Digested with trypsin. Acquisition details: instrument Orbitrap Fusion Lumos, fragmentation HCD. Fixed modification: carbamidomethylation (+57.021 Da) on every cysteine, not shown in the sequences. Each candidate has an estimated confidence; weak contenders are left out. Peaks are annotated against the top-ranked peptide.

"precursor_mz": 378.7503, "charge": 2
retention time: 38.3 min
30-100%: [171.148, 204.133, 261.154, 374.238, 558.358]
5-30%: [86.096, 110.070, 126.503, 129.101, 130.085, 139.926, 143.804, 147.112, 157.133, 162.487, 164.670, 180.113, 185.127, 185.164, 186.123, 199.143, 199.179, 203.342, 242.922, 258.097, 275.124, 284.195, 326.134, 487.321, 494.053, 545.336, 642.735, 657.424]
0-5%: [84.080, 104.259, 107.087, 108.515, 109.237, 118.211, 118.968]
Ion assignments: [(84.080, "immonium K-17"), (86.096, "immonium L/I"), (129.101, "y1-18"), (130.085, "y1-17"), (147.112, "y1"), (157.133, "int. AL-28"), (171.148, "a2"), (185.127, "int. AL"), (186.123, "y2-18"), (199.143, "b2"), (204.133, "y2"), (261.154, "y3"), (284.195, "int. VAL"), (374.238, "y4"), (487.321, "y5"), (558.358, "y6"), (657.424, "y7")]
Call: VVALLGGK [99%]
Formula: C35H65N9O9
Monoisotopic mass: 755.4905 Da
Precursor mass error: -5.9 ppm
Share of listed intensity explained: 74%
Bonds covered: 7 of 7
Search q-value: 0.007